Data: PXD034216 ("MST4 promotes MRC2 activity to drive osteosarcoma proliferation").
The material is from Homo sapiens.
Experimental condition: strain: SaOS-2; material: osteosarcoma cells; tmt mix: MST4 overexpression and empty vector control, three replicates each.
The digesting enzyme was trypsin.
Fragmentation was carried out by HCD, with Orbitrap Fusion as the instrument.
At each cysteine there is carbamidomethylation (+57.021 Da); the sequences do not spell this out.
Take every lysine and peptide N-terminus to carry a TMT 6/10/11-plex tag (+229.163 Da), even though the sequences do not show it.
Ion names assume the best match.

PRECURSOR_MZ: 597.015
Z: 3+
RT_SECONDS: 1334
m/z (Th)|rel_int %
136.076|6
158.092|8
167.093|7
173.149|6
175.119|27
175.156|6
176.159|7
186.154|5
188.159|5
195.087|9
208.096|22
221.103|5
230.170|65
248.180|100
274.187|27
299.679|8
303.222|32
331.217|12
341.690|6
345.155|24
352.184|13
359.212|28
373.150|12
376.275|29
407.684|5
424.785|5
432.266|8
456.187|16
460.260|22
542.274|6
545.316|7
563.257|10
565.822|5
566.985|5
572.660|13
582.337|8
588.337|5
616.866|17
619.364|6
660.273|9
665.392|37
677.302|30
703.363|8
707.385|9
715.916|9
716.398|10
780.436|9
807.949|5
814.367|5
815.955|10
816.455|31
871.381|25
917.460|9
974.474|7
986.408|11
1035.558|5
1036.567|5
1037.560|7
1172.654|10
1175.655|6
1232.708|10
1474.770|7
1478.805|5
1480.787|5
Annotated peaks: y1 = 376.275, y3²⁺ = 424.785, y7²⁺ = 616.866, y8²⁺ = 665.392, y9²⁺ = 715.916, b1 = 359.212, b2 = 460.260, b9²⁺ = 707.385, a1 = 331.217, a2 = 432.266, cleaved tag = 230.170
Ranked matches: {"ETPPASEKDK": "99%"}
Modifications: only the fixed ones | Elemental formula: C70[13C]12H136N15[15N]3O25 | Calculated monoisotopic mass: 1788.0238 Da | Explained intensity: 27% | Cleavages seen: 5 of 9 | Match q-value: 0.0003 | Measured neutral mass: 1788.023 Da